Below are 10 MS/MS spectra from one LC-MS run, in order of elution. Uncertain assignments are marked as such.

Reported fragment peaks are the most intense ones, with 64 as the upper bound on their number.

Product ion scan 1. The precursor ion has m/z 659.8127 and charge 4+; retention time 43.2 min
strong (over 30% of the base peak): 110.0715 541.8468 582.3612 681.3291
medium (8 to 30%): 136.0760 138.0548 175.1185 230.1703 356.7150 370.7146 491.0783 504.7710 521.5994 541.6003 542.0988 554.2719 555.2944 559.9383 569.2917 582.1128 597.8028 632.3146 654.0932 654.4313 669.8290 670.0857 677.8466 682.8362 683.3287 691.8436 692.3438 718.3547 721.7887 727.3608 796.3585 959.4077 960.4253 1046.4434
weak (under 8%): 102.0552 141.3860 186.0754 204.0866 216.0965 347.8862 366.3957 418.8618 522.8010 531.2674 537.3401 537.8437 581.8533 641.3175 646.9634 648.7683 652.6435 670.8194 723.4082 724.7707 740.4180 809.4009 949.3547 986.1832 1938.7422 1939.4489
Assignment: (+229.16)-RPGAEPGNEGSTAHSYN(+0.98)QYSQR [98%]
Molecular formula: C107[13C]4H167N34[15N]O40 | Precursor mass error: +0.1 ppm | Share of listed intensity explained: 48% | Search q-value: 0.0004 | Order not fixed by the main ion series: R1-E5, P6-N8, Q18-Q21
Peak identities:
* 175.1185 = y(1) +R
* 681.3291 = y(5)
* 796.3585 = y(6) +N(+0.98)
* 959.4077 = y(7) +Y
* 1046.4434 = y(8) +S
* 740.4180 = b(5)
* 370.7146 = b(5)++
* 504.7710 = b(8)++ +PGN
* 569.2917 = b(9)++ +E
* 597.8028 = b(10)++ +G
* 641.3175 = b(11)++ +S
* 691.8436 = b(12)++ +T
* 727.3608 = b(13)++ +A
* 559.9383 = b(15)+++ +HS
* 652.6435 = b(17)+++ +YN(+0.98)
* 632.3146 = b(11)-H2O++
* 682.8362 = b(12)-H2O++
* 683.3287 = b(12)-NH3++
* 718.3547 = b(13)-H2O++
* 216.0965 = int(SQ)
* 102.0552 = Imm-E
* 110.0715 = Imm-H
* 136.0760 = Imm-Y
* 230.1703 = tag ion
* 692.3438 = b(12)++ 13C

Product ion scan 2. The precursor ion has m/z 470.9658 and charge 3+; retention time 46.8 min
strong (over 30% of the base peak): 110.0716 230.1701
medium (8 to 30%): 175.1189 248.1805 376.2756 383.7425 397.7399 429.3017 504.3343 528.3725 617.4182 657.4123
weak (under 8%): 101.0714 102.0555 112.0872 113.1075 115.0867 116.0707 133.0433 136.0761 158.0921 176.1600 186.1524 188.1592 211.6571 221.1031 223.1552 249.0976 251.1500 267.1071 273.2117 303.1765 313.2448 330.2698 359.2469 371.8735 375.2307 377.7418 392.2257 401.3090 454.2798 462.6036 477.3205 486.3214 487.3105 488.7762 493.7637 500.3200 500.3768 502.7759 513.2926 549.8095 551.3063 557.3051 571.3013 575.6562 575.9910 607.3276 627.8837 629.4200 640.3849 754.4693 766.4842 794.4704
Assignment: K(+229.16)AVEHIQK(+229.16) [55%] / (+229.16)-KAVEHIQK(+229.16) [35%]
The site of the modification is ambiguous.
Organism: Bos taurus
Peak identities (top candidate):
* 376.2756 = y(1) +K(+229.16)
* 504.3343 = y(2) +Q
* 617.4182 = y(3) +I
* 754.4693 = y(4) +H
* 377.7418 = y(4)++
* 429.3017 = b(2) +K(+229.16)A
* 528.3725 = b(3) +V
* 657.4123 = b(4) +E
* 794.4704 = b(5) +H
* 397.7399 = b(5)++
* 454.2798 = b(6)++ +I
* 359.2469 = y(1)-NH3
* 486.3214 = y(2)-H2O
* 487.3105 = y(2)-NH3
* 640.3849 = b(4)-NH3
* 330.2698 = a(1)
* 401.3090 = a(2)
* 500.3768 = a(3)
* 629.4200 = a(4)
* 223.1552 = int(HI-CO)
* 249.0976 = int(EH-H2O)
* 251.1500 = int(HI)
* 267.1071 = int(EH)
* 101.0714 = Imm-Q
* 102.0555 = Imm-E
* 110.0716 = Imm-H
* 230.1701 = tag ion

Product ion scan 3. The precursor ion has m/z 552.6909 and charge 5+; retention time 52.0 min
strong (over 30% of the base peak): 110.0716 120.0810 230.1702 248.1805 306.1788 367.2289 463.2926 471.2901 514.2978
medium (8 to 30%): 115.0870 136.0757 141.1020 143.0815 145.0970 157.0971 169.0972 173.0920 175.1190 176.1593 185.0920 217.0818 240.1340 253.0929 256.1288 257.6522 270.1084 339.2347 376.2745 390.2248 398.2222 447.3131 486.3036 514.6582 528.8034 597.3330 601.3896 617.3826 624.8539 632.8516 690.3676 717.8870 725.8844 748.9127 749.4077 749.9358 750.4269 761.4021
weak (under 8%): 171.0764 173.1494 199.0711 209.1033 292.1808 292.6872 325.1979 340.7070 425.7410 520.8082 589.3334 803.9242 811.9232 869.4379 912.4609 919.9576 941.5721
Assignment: no confident match

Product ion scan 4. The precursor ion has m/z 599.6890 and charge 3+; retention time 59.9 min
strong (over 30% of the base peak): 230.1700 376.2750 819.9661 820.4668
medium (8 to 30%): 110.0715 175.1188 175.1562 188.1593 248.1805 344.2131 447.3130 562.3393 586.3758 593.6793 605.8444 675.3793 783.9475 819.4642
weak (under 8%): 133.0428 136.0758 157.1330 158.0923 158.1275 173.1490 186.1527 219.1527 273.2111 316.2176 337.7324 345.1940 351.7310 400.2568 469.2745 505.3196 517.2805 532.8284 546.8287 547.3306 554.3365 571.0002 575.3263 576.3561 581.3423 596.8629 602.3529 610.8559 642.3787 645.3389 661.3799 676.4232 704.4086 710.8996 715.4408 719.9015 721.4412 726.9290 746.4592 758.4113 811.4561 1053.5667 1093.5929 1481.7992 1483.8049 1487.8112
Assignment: (+229.16)-DK(+229.16)PPPNIELTGR selected as M+2 [40%] / another sequence or form [60%]
Peak identities:
* 175.1188 = y(1) +R
* 1093.5929 = y(10)
* 345.1940 = b(1) +(+229.16)-D
* 351.7310 = b(2)++ +K(+229.16)
* 400.2568 = b(3)++ +P
* 554.3365 = b(6)++ +PPN
* 158.0923 = y(1)-NH3
* 602.3529 = b(7)-NH3++
* 230.1700 = tag ion

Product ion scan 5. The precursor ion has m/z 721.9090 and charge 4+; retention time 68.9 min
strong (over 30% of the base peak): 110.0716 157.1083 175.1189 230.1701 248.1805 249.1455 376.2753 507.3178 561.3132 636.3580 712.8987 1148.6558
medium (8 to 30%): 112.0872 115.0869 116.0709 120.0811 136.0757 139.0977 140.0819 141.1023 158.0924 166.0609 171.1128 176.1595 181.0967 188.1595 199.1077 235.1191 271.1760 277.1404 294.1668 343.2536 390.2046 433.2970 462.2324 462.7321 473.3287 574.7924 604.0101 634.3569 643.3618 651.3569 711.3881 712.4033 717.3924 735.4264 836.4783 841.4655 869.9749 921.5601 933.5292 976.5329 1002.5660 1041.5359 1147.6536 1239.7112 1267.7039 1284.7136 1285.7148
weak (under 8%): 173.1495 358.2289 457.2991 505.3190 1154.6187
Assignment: (+229.16)-C(+57.02)PSRPWK(+229.16)PVN(+0.98)GVNPTVEMK(+229.16) [90%]
Molecular formula: C120[13C]12H213N30[15N]3O34S2 | Precursor mass error: +12.5 ppm | Share of listed intensity explained: 34% | Order not fixed by the main ion series: P2-N10, V12-N13
Peak identities:
* 376.2753 = y(1) +K(+229.16)
* 507.3178 = y(2) +M
* 636.3580 = y(3) +E
* 735.4264 = y(4) +V
* 836.4783 = y(5) +T
* 933.5292 = y(6) +P
* 390.2046 = b(1) +(+229.16)-C(+57.02)
* 841.4655 = b(10)++
* 561.3132 = b(10)+++
* 869.9749 = b(11)++ +G
* 976.5329 = b(13)++ +VN
* 651.3569 = b(13)+++
* 717.3924 = b(15)+++ +PT
* 112.0872 = Imm-R-NH3
* 230.1701 = tag ion

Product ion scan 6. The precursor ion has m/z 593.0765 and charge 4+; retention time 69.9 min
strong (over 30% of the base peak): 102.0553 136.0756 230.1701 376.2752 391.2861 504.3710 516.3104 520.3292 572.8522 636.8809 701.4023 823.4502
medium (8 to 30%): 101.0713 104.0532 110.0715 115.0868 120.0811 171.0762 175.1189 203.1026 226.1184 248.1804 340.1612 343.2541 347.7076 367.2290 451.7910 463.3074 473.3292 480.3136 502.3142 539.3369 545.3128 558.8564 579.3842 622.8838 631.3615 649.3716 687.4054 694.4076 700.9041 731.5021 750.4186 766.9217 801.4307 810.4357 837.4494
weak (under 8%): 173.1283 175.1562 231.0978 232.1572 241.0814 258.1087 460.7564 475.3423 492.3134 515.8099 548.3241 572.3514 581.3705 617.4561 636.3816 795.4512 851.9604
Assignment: (+229.16)-ISDK(+229.16)ELQEMSTEGSK(+229.16) [99%]
Molecular formula: C92[13C]12H176N21[15N]3O35S | Precursor mass error: +0.2 ppm | Share of listed intensity explained: 62% | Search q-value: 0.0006 | Organism: Bos taurus | Order not fixed by the main ion series: S2-D3
Peak identities:
* 376.2752 = y(1) +K(+229.16)
* 463.3074 = y(2) +S
* 232.1572 = y(2)++
* 520.3292 = y(3) +G
* 649.3716 = y(4) +E
* 750.4186 = y(5) +T
* 837.4494 = y(6) +S
* 343.2541 = b(1) +(+229.16)-I
* 545.3128 = b(3) +SD
* 451.7910 = b(4)++ +K(+229.16)
* 516.3104 = b(5)++ +E
* 572.8522 = b(6)++ +L
* 636.8809 = b(7)++ +Q
* 701.4023 = b(8)++ +E
* 766.9217 = b(9)++ +M
* 810.4357 = b(10)++ +S
* 502.3142 = y(3)-H2O
* 631.3615 = y(4)-H2O
* 801.4307 = b(10)-H2O++
* 851.9604 = b(11)-H2O++
* 203.1026 = int(TE-CO)
* 231.0978 = int(TE)
* 258.1087 = int(QE)
* 101.0713 = Imm-Q
* 102.0553 = Imm-E
* 104.0532 = Imm-M
* 230.1701 = tag ion

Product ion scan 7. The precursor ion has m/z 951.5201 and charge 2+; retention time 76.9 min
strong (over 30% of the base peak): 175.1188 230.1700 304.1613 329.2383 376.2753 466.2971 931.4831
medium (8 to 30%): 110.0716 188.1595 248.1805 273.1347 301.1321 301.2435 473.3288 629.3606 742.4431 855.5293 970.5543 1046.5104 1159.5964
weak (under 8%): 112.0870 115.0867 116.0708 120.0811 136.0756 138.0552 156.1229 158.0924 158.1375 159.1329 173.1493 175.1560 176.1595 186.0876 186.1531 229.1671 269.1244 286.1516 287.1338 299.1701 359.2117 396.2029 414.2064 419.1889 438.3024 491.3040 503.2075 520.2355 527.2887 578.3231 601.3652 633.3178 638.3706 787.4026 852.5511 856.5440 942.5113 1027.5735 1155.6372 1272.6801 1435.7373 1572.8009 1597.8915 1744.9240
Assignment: (+229.16)-VHYILN(+0.98)GQILTDER selected as M+1 [90%]
Molecular formula: C82[13C]4H138N21[15N]O26 | Share of listed intensity explained: 76% | Organism: Bos taurus | Order not fixed by the main ion series: none
Peak identities:
* 175.1188 = y(1) +R
* 304.1613 = y(2) +E
* 419.1889 = y(3) +D
* 520.2355 = y(4) +T
* 633.3178 = y(5) +L
* 931.4831 = y(8) +GQI
* 1046.5104 = y(9) +N(+0.98)
* 1159.5964 = y(10) +L
* 1272.6801 = y(11) +I
* 1435.7373 = y(12) +Y
* 1572.8009 = y(13) +H
* 329.2383 = b(1) +(+229.16)-V
* 466.2971 = b(2) +H
* 629.3606 = b(3) +Y
* 742.4431 = b(4) +I
* 855.5293 = b(5) +L
* 970.5543 = b(6) +N(+0.98)
* 1027.5735 = b(7) +G
* 1155.6372 = b(8) +Q
* 578.3231 = b(8)++
* 1597.8915 = b(12)
* 158.0924 = y(1)-NH3
* 286.1516 = y(2)-H2O
* 287.1338 = y(2)-NH3
* 503.2075 = y(4)-NH3
* 301.2435 = a(1)
* 438.3024 = a(2)
* 601.3652 = a(3)
* 942.5113 = prec-NH3++
* 186.0876 = int(GQ)
* 299.1701 = int(GQI)
* 110.0716 = Imm-H
* 112.0870 = Imm-R-NH3
* 136.0756 = Imm-Y
* 230.1700 = tag ion

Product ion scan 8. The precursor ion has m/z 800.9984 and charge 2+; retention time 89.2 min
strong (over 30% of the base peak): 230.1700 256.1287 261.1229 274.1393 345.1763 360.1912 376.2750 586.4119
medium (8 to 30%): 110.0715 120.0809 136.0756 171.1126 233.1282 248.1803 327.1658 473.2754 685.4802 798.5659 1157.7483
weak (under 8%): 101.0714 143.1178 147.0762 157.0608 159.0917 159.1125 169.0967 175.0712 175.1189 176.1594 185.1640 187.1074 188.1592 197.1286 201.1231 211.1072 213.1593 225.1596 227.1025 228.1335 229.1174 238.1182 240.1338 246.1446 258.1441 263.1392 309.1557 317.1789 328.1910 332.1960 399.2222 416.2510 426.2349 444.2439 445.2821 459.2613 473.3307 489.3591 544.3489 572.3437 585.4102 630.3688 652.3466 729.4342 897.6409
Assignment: SSVAVPYVIVPLK(+229.16) [99%]
Molecular formula: C74[13C]4H130N15[15N]O19 | Precursor mass error: +1.2 ppm | Share of listed intensity explained: 84% | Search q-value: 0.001 | Organism: Bos taurus | Order not fixed by the main ion series: P6-Y7
Peak identities:
* 376.2750 = y(1) +K(+229.16)
* 489.3591 = y(2) +L
* 586.4119 = y(3) +P
* 685.4802 = y(4) +V
* 798.5659 = y(5) +I
* 897.6409 = y(6) +V
* 1157.7483 = y(8) +PY
* 175.0712 = b(2) +SS
* 274.1393 = b(3) +V
* 345.1763 = b(4) +A
* 444.2439 = b(5) +V
* 157.0608 = b(2)-H2O
* 256.1287 = b(3)-H2O
* 327.1658 = b(4)-H2O
* 426.2349 = b(5)-H2O
* 147.0762 = a(2)
* 246.1446 = a(3)
* 317.1789 = a(4)
* 416.2510 = a(5)
* 143.1178 = int(VA-CO)
* 159.1125 = int(SV-CO)
* 169.0967 = int(SV-H2O)
* 171.1126 = int(VA)
* 185.1640 = int(VI-CO)
* 187.1074 = int(SV)
* 197.1286 = int(VP)
* 213.1593 = int(VI)
* 233.1282 = int(PY-CO)
* 240.1338 = int(SVA-H2O)
* 258.1441 = int(SVA)
* 261.1229 = int(PY)
* 263.1392 = int(YV)
* 360.1912 = int(VPY)
* 459.2613 = int(VPYV)
* 473.2754 = int(PYVI)
* 572.3437 = int(PYVIV)
* 136.0756 = Imm-Y
* 230.1700 = tag ion

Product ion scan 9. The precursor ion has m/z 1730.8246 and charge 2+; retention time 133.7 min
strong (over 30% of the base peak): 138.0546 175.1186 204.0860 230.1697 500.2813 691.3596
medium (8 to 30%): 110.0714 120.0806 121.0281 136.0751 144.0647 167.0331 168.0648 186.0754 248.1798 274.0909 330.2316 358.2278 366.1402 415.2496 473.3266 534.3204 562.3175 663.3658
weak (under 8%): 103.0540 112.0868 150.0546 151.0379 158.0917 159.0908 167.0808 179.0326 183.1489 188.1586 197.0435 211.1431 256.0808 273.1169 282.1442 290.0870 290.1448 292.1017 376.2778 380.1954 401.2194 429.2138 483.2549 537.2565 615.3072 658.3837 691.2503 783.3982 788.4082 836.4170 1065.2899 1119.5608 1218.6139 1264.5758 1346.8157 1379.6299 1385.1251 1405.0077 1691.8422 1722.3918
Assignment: (+229.16)-QGFEPPSFVGWFLGWDDNYWSVDPLDR selected as M+2 [99%]
Molecular formula: C162[13C]4H221N36[15N]O45 | Share of listed intensity explained: 52% | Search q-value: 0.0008 | Organism: Bos taurus | Order not fixed by the main ion series: P6-F8, V9-D16, D17-V22, P24-L25
Peak identities:
* 175.1186 = y(1) +R
* 290.1448 = y(2) +D
* 500.2813 = y(4) +PL
* 615.3072 = y(5) +D
* 1379.6299 = y(11)
* 358.2278 = b(1) +(+229.16)-Q
* 415.2496 = b(2) +G
* 562.3175 = b(3) +F
* 691.3596 = b(4) +E
* 788.4082 = b(5) +P
* 1119.5608 = b(8) +PSF
* 158.0917 = y(1)-NH3
* 273.1169 = y(2)-NH3
* 483.2549 = y(4)-NH3
* 783.3982 = y(7)-H2O
* 330.2316 = a(1)
* 534.3204 = a(3)
* 663.3658 = a(4)
* 183.1489 = int(PL-CO)
* 211.1431 = int(PL)
* 282.1442 = int(PPS)
* 429.2138 = int(PPSF)
* 112.0868 = Imm-R-NH3
* 120.0806 = Imm-F
* 136.0751 = Imm-Y
* 159.0908 = Imm-W
* 230.1697 = tag ion

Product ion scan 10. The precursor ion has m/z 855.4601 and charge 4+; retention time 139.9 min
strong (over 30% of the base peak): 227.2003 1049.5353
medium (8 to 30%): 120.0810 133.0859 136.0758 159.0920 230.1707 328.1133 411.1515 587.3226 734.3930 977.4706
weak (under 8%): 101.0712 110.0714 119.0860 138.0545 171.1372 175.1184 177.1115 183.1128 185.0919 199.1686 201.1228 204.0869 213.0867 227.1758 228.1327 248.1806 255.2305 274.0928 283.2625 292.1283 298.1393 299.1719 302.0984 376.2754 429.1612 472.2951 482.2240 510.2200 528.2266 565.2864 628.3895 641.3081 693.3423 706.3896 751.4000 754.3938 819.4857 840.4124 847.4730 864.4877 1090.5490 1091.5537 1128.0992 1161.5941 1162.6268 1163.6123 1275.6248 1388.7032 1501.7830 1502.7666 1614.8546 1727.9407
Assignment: (+229.16)-IEDFLSDLPDDTVLLLLNAIHFQGFWR selected as M+2 [99%]
Molecular formula: C158[13C]4H243N36[15N]O44 | Share of listed intensity explained: 49% | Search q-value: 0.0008 | Organism: Bos taurus | Order not fixed by the main ion series: I1-E2, S6-D7, P9-V13, G24-W26
Peak identities:
* 175.1184 = y(1) +R
* 565.2864 = y(4) +GFW
* 693.3423 = y(5) +Q
* 840.4124 = y(6) +F
* 977.4706 = y(7) +H
* 1090.5490 = y(8) +I
* 1161.5941 = y(9) +A
* 1275.6248 = y(10) +N
* 1388.7032 = y(11) +L
* 1501.7830 = y(12) +L
* 751.4000 = y(12)++
* 1727.9407 = y(14) +LL
* 864.4877 = y(14)++
* 1128.0992 = y(19)++
* 472.2951 = b(2) +(+229.16)-IE
* 587.3226 = b(3) +D
* 734.3930 = b(4) +F
* 847.4730 = b(5) +L
* 1049.5353 = b(7) +SD
* 1162.6268 = b(8) +L
* 706.3896 = a(4)
* 299.1719 = int(LNA)
* 328.1133 = int(PDD)
* 429.1612 = int(PDDT)
* 528.2266 = int(PDDTV)
* 641.3081 = int(PDDTVL)
* 101.0712 = Imm-Q
* 110.0714 = Imm-H
* 120.0810 = Imm-F
* 159.0920 = Imm-W
* 230.1707 = tag ion
* 1091.5537 = y(8) 13C

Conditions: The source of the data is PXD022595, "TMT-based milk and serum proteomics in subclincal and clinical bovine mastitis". The material is from Bos taurus. Experimental condition: material: serum. For digestion, trypsin was used. The mass spectrometer used for acquisition was Q Exactive.